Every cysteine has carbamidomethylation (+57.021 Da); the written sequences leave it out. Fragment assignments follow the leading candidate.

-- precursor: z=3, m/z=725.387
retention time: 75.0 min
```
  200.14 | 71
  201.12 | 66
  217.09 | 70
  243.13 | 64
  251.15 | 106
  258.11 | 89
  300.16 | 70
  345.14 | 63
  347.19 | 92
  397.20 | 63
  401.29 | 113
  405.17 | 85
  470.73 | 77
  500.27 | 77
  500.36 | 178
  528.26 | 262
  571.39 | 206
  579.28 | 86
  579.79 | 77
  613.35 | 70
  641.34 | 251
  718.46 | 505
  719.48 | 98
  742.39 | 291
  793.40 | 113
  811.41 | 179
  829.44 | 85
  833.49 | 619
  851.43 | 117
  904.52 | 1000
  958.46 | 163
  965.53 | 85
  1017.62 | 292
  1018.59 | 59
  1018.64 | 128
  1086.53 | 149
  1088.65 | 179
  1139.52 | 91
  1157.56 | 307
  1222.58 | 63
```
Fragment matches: y3 +LIR = 401.29, y4 +V = 500.36, y5 +A = 571.39, y6 +F = 718.46, y7 +D = 833.49, y8 +A = 904.52, y9 +L = 1017.62, y10 +A = 1088.65, b2 +HL = 251.15, b4 +NY = 528.26, b5 +L = 641.34, b6 +T = 742.39, b8 +SE = 958.46, b9 +Q = 1086.53, b10 +A = 1157.56, b10^2+ = 579.28, b3-18 = 347.19, b7-18 = 811.41, b8-18^2+ = 470.73, a5 = 613.35, int. EQ = 258.11, int. LAD = 300.16
Putative IDs:
  HLNYLTSEQALADFAVLIR: 99%
Mods: none
Theoretical neutral mass: 2173.1532 Da
Explained intensity: 78%
Cleavages seen: 13 of 18
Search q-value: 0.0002
Protein: Lysosomal Pro-X carboxypeptidase (prcp, A0A8K9XBW1)
Protein positions: 147-165
Protein's organism: Oncorhynchus mykiss
Observed mass: 2173.139 Da
Order taken from the database: H1-L2, N3-Y4, S7-E8, L17-R19

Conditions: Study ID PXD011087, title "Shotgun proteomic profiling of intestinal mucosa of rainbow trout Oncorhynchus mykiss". The sample was obtained from Oncorhynchus mykiss. Sample conditions: material: posterior intestinal mucosa; treatment: Yersinia ruckeri biotype 2 (A7959-11) bath exposure; time: 3 days post exposure; extract: FASP tryptic digest. Proteins were digested with trypsin. The spectra were recorded on TripleTOF 5600.